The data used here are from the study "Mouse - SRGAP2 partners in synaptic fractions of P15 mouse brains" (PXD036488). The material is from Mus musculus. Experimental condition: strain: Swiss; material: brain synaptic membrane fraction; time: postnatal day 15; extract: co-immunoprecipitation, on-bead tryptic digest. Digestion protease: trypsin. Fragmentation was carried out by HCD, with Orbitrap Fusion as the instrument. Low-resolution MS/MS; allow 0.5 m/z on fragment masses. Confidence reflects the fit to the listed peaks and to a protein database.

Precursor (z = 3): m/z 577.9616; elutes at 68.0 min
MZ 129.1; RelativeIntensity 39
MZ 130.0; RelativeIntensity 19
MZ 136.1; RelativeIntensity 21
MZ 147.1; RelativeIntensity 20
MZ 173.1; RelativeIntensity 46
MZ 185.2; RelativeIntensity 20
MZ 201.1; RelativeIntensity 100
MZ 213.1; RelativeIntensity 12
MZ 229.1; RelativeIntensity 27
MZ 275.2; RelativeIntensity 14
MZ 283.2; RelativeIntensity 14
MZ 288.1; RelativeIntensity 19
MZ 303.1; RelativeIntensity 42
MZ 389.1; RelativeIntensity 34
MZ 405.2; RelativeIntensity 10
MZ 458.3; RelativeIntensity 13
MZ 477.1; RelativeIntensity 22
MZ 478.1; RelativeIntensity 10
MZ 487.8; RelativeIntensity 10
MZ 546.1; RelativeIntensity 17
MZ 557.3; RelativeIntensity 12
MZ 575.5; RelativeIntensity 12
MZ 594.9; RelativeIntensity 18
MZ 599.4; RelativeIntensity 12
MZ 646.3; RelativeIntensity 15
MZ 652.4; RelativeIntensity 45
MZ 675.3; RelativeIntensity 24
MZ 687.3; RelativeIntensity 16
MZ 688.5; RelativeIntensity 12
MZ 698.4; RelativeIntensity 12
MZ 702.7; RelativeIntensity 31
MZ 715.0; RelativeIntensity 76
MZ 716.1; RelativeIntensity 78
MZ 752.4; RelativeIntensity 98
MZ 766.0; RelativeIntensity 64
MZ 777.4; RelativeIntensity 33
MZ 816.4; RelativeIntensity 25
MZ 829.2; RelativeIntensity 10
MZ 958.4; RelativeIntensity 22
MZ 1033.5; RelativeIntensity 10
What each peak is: 303.1 [y(2)]; 546.1 [y(4)]; 675.3 [y(5)]; 652.4 [y(10)^2]; 702.7 [y(11)^2]; 752.4 [y(12)^2]; 229.1 [b(2)]; 698.4 [b(6)]; 958.4 [b(8)]; 201.1 [a(2)]; 557.3 [a(5)]
Top candidate: DLVTRLMEVEQDQR (confidence 0.99)
Mods: none; Calculated monoisotopic mass: 1730.8621 Da; Explained intensity: 38%; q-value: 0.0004; Neutral mass: 1730.863 Da; Order not shown by the fragments: D1-L2, R5-L6, M7-E8, Q11-D12, Q13-R14